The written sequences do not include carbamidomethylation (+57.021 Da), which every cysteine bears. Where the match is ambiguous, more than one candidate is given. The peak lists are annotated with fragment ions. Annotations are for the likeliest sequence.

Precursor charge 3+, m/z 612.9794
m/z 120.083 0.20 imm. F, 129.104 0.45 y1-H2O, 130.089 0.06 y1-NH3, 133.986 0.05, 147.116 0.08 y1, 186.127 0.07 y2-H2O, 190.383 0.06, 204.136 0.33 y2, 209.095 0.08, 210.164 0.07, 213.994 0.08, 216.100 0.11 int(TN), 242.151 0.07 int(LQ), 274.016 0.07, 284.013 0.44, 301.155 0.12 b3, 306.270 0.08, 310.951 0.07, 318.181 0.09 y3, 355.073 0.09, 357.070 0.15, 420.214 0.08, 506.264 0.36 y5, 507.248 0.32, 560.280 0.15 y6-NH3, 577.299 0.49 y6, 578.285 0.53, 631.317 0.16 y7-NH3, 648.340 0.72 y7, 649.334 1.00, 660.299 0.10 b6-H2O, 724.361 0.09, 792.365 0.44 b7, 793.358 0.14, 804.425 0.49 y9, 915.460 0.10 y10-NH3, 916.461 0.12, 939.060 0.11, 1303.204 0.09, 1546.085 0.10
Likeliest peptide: N(deam)KGEFTNLQGVAASTNGK - more likely than not / NKGEFTN(deam)LQGVAASTNGK - less likely
Too few site-determining ions to place the modification firmly.
Protein match: Tripartite motif-containing protein 2 (TRIM2, Q9C040)
Residues: 482-499

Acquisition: The material is from Homo sapiens. Proteolysis: trypsin. Fragmentation was done with HCD.